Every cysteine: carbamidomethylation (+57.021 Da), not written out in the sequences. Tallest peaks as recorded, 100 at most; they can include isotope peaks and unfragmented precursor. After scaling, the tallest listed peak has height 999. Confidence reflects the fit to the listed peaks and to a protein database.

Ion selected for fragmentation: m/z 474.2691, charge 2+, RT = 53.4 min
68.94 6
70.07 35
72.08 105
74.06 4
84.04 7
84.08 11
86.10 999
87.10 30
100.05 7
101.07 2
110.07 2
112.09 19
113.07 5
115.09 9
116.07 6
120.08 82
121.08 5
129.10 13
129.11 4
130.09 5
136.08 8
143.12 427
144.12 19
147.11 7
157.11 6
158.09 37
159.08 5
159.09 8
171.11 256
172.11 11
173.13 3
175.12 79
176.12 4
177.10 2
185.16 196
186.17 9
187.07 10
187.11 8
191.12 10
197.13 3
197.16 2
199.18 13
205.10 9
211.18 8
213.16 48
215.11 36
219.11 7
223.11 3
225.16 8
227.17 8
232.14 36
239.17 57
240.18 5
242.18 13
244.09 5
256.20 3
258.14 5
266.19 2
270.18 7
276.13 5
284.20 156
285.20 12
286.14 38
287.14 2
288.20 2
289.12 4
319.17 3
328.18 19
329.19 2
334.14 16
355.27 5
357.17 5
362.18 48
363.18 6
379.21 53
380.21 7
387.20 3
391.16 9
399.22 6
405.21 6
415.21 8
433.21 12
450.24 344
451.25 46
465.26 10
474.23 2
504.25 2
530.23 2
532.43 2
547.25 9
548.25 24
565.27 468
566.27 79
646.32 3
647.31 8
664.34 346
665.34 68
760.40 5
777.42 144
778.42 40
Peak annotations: y1 +R (175.12) | y2 +G (232.14) | y3 +F (379.21) | y4 +A (450.24) | y5 +D (565.27) | y6 +V (664.34) | y7 +L (777.42) | b2 +GL (171.11) | b3 +L (284.20) | y1-H2O (157.11) | y1-NH3 (158.09) | y2-NH3 (215.11) | y3-NH3 (362.18) | y4-NH3 (433.21) | y5-H2O (547.25) | y5-NH3 (548.25) | y6-H2O (646.32) | y6-NH3 (647.31) | y7-NH3 (760.40) | b3-H2O (266.19) | a2 (143.12) | a3 (256.20) | precursor-H2O^2 (465.26) | internal DA-CO (159.08) | internal FG-CO (177.10) | internal LV-CO (185.16) | internal DA (187.07) | internal AF-CO (191.12) | internal LL-CO (199.18) | internal FG (205.10) | internal LV (213.16) | internal AF (219.11) | internal LL (227.17) | internal AFG (276.13) | internal VDA (286.14) | internal LVD (328.18) | internal DAF (334.14) | internal DAFG (391.16) | internal LVDA (399.22) | immonium V (72.08) | immonium L/I (86.10) | immonium R-NH3 (112.09) | immonium F (120.08) | immonium R (129.11) | immonium L/I iso1 (87.10) | immonium F iso1 (121.08) | a2 iso1 (144.12) | y1 iso1 (176.12) | internal LV-CO iso1 (186.17) | b3 iso1 (285.20) | internal VDA iso1 (287.14) | internal LVD iso1 (329.19) | y3-NH3 iso1 (363.18) | y3 iso1 (380.21) | y4 iso1 (451.25) | y5 iso1 (566.27) | y6 iso1 (665.34) | y7 iso1 (778.42)
Interpretation: GLLVDAFGR, 0.99
Precursor error: +0.0 ppm; Bonds covered: 7 of 8; From protein: Uncharacterized protein (PTTT1_LOCUS10866, A0A8J9X0C9); Protein positions: 78-86; Residues the ladder does not order: G1-L2

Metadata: The analysed material came from Phaeodactylum tricornutum. Experimental condition: material: cells. Protein cleavage by trypsin. The instrument in this experiment was Q Exactive Plus.